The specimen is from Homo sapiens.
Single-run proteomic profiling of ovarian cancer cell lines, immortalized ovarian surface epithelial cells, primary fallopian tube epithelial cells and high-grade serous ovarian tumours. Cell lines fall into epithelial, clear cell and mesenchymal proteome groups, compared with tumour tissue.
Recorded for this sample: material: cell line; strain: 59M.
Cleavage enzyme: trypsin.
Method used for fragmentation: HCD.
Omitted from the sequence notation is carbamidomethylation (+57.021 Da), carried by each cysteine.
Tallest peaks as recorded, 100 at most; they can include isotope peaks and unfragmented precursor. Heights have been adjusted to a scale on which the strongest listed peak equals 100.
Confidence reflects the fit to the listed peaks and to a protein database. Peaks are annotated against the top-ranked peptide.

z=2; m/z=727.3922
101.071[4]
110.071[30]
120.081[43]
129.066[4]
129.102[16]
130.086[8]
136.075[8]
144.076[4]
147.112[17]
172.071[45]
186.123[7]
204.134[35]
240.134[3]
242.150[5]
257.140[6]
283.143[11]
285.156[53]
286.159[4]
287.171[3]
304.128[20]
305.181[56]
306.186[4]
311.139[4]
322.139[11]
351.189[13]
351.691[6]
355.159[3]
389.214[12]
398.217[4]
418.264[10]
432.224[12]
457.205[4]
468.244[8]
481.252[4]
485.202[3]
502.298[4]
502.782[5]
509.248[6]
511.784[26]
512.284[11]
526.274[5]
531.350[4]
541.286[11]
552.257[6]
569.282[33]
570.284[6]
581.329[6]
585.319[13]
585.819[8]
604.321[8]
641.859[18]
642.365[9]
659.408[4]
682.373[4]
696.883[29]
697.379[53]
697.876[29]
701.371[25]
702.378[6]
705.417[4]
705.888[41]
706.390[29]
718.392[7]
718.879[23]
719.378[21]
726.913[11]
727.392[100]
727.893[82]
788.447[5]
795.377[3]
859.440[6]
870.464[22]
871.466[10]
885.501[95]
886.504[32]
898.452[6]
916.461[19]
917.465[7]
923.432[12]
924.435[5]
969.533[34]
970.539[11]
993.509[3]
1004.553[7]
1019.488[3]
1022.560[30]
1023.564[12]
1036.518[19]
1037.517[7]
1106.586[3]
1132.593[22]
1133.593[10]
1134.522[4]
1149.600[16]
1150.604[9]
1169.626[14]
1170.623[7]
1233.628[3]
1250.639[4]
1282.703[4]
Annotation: y1 +K 147.112, y2 +G 204.134, y3 +T 305.181, y4 +I 418.264, y5 +L 531.350, y6 +Q 659.408, y7 +E 788.447, y8 +P 885.501, y9 +H 1022.560, y9++ 511.784, y10 +F 1169.626, y10++ 585.319, y11 +L 1282.703, y11++ 641.859, b1 +[Carbamyl]-Q 172.071, b2 +L 285.156, b3 +F 432.224, b4 +H 569.282, b6 +PE 795.377, b7 +Q 923.432, b8 +L 1036.518, b9 +I 1149.600, b10 +T 1250.639, y1-H2O 129.102, y1-NH3 130.086, y2-H2O 186.123, y3-H2O 287.171, y9-H2O 1004.553, y9-H2O++ 502.782, b4-NH3 552.257, b8-NH3 1019.488, b10-NH3 1233.628, a1 144.076, a4 541.286, prec-H2O++ 718.392, prec-NH3++ 718.879, prec++ 727.392, internal-QL 242.150, internal-PEQ 355.159, internal-LFH 398.217, internal-PEQL 468.244, internal-PEQLI 581.329, internal-PEQLIT 682.373, immonium Q 101.071, immonium H 110.071, immonium F 120.081, b2 isotope 286.159, y3 isotope 306.186, y9++ isotope 512.284, b4 isotope 570.284, y10++ isotope 585.819, y11++ isotope 642.365, prec-NH3++ isotope 719.378, prec++ isotope 727.893, y8 isotope 886.504, b7 isotope 924.435, y9 isotope 1023.564, b8 isotope 1037.517, b9 isotope 1150.604, y10 isotope 1170.623
Call: [Carbamyl]-QLFHPEQLITGK
Conf.: 80%
Could also be: [Carbamyl]-QIFHPEQLITGK (prob. 20%)
Neutral mass: 1452.770 Da